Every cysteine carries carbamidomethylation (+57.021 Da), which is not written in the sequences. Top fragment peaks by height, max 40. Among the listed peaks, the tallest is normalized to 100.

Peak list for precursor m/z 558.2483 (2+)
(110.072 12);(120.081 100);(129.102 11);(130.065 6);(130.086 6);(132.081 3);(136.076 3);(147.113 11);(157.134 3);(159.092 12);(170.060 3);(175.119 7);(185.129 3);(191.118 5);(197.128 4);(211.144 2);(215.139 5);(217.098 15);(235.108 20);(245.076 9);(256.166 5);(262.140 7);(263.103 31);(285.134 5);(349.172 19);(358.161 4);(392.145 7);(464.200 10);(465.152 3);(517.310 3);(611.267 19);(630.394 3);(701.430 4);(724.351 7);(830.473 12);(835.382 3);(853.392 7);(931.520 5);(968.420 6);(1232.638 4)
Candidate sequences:
1. FDEIFDSDK [0.99]
Error: +0.2 ppm
Bonds covered: 8 of 8
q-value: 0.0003
Stretches of unproven order: none
Marked peaks:
(110.072 12) <unknown>;(120.081 100) <immonium F>;(129.102 11) <y1-H2O>;(130.065 6) <unknown>;(130.086 6) <y1-NH3>;(132.081 3) <unknown>;(136.076 3) <unknown>;(147.113 11) <y1>;(157.134 3) <unknown>;(159.092 12) <unknown>;(170.060 3) <unknown>;(175.119 7) <unknown>;(185.129 3) <unknown>;(191.118 5) <unknown>;(197.128 4) <unknown>;(211.144 2) <unknown>;(215.139 5) <unknown>;(217.098 15) <unknown>;(235.108 20) <a2>;(245.076 9) <internal DE>;(256.166 5) <unknown>;(262.140 7) <y2>;(263.103 31) <b2>;(285.134 5) <unknown>;(349.172 19) <y3>;(358.161 4) <internal DEI>;(392.145 7) <b3>;(464.200 10) <y4>;(465.152 3) <unknown>;(517.310 3) <unknown>;(611.267 19) <y5>;(630.394 3) <unknown>;(701.430 4) <unknown>;(724.351 7) <y6>;(830.473 12) <unknown>;(835.382 3) <y7-H2O>;(853.392 7) <y7>;(931.520 5) <unknown>;(968.420 6) <y8>;(1232.638 4) <unknown>

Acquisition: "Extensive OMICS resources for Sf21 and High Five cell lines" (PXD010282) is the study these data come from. Organisms in this study: Spodoptera frugiperda and Trichoplusia ni. The proteins were cleaved with trypsin. The peak lists were processed by MaxQuant, which moves fragments of known charge to their 1+ m/z.